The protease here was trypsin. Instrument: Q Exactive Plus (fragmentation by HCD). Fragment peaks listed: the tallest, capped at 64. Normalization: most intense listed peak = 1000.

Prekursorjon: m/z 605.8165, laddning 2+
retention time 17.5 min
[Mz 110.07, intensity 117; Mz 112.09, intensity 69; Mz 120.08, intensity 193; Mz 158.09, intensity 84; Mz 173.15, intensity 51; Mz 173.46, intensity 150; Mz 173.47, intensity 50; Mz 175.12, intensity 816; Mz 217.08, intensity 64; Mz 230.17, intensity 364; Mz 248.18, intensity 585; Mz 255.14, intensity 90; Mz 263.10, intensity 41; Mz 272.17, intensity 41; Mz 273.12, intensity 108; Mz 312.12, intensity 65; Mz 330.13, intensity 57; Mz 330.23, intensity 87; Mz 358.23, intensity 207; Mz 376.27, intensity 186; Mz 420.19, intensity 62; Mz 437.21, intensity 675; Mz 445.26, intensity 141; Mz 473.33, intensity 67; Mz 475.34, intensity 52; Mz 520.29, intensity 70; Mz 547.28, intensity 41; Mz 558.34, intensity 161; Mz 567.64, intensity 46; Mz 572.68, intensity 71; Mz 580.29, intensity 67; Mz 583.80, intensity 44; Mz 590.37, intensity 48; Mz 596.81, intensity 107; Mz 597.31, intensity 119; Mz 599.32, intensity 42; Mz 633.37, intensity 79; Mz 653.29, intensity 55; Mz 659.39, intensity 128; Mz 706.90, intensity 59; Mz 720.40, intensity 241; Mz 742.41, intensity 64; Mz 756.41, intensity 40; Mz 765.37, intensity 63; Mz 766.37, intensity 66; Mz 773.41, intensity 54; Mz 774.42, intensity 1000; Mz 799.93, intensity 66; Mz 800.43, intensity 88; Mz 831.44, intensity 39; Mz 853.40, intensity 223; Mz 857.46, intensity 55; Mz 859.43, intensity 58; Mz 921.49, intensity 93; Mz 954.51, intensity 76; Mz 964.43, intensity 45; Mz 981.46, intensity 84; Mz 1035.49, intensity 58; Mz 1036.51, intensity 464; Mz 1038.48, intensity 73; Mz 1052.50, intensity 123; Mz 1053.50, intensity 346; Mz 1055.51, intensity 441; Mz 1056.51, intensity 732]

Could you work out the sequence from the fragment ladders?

Neutral mass 1209.618 Da (precursor m/z 605.8165, 2+).

y ions, from the C-terminus, starting at water plus a proton (19.018):
y1 175.12: +156.10 = R
y3 437.21: +262.09 = possibly D + F, or M + M
y5 653.29: +216.08 = possibly D + T, or E + S
y6 766.37: +113.08 = L/I
y7 853.40: +87.03 = S
MH+ - last y ion: 357.23 = Q with the terminal +229.16

From a start of one proton (1.007), the b ions read from the N-terminal end:
b1 358.23: +357.22 = Q with the terminal +229.16
b2 445.26: +87.03 = S
b3 558.34: +113.08 = L/I
b4 659.39: +101.05 = T
b5 774.42: +115.03 = D
b6 921.49: +147.07 = F
b7 1036.51: +115.02 = D
Spacing between the final b ion and MH+ minus water: 156.11 = R

With a calculated mass of 1209.619 Da, [+229.1629]-QSLTDFDR is the matched peptide. Caveat: nothing in these steps tells L from I.

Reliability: 0.99
Fragment annotation: {"imm R-NH3": 112.09, "imm F": 120.08, "y1-NH3": 158.09, "y1": 175.12, "int TD": 217.08, "intact tag": 230.17, "int DF": 263.10, "y2-NH3": 273.12, "a1": 330.23, "b1": 358.23, "y3-NH3": 420.19, "y3": 437.21, "b2": 445.26, "b3": 558.34, "precursor-H2O++": 596.81, "precursor-NH3++": 597.31, "y5": 653.29, "b4": 659.39, "b5-H2O": 756.41, "y6": 766.37, "b5": 774.42, "y7": 853.40, "b6": 921.49, "b7": 1036.51}